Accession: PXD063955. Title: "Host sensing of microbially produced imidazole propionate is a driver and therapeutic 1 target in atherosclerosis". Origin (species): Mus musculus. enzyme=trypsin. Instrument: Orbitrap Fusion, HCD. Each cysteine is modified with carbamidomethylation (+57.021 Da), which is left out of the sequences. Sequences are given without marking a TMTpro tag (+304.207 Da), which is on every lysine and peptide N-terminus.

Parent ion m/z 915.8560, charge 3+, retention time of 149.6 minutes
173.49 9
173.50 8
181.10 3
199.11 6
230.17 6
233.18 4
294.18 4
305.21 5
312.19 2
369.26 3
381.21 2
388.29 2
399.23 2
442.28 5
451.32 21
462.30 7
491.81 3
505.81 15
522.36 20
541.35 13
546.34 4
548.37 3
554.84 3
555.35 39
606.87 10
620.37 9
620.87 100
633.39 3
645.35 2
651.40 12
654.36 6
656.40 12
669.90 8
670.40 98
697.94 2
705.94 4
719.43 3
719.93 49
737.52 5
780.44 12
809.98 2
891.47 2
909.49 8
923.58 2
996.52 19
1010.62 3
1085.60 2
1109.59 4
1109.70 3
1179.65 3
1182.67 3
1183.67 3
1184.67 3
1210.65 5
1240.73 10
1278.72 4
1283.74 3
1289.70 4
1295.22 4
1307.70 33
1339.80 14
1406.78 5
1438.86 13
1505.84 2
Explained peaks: internal-PT-H2O at 181.10, internal-PT at 199.11, internal-PTL-H2O at 294.18, tag ion at 305.21, internal-PTL at 312.19, b1(2+) at 369.26, internal-PTLS at 399.23, y1 at 451.32, b3(2+) at 462.30, b4(2+) at 505.81, y2 at 522.36, b5-H2O(2+) at 546.34, b5(2+) at 555.35, b6(2+) at 620.87, y3-H2O at 633.39, y9-H2O(2+) at 645.35, y3 at 651.40, y9(2+) at 654.36, b7(2+) at 670.40, b8(2+) at 719.93, b1 at 737.52, y4 at 780.44, b10-H2O(2+) at 809.98, y5-H2O at 891.47, y5 at 909.49, b3 at 923.58, y6 at 996.52, b4 at 1010.62, y8 at 1210.65, b6 at 1240.73, y9-H2O at 1289.70, y9 at 1307.70, b7 at 1339.80, y10 at 1406.78, b8 at 1438.86, y11 at 1505.84
Possible identities:
  KGESVMVVPTLSEEEAK (secure)
Theoretical neutral mass: 2744.5452 Da
Bonds covered: 14 of 16
Source protein: Peroxiredoxin-6 (Prdx6, O08709)
Protein's organism: Mus musculus
Residues whose order the peaks leave open: G2-E3, T10-L11